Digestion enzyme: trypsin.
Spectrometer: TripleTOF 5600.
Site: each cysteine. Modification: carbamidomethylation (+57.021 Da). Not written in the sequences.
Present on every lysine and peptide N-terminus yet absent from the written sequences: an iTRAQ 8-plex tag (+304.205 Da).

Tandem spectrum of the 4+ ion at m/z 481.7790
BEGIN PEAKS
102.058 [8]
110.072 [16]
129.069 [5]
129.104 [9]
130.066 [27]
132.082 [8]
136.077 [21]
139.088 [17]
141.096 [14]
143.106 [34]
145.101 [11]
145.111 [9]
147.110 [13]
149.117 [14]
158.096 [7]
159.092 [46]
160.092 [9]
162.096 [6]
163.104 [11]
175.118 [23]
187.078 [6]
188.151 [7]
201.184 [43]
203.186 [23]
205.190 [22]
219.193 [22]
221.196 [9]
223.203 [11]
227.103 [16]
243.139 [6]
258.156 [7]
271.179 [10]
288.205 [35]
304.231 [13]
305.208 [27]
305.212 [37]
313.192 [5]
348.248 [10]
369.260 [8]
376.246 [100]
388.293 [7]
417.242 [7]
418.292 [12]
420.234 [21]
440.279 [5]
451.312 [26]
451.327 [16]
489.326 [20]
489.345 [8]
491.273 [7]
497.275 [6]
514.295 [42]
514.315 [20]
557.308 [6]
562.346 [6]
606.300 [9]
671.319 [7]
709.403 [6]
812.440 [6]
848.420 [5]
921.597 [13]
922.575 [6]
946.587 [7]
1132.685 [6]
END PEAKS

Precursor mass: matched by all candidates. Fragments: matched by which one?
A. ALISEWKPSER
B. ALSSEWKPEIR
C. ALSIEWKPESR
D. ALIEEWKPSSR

Answer: B (ALSSEWKPEIR). For the b and y ions, the match counts are 3 for A, 8 for B, 3 for C and 3 for D.

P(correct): 0.99
Labelled peaks:
159.092 → imm. W
175.118 → y1
271.179 → y2-17
288.205 → y2
305.208 → cleaved tag
348.248 → a1
376.246 → b1
417.242 → y3
489.326 → b2
497.275 → y4-17
514.295 → y4
709.403 → y9-18^2
946.587 → y5
1132.685 → y6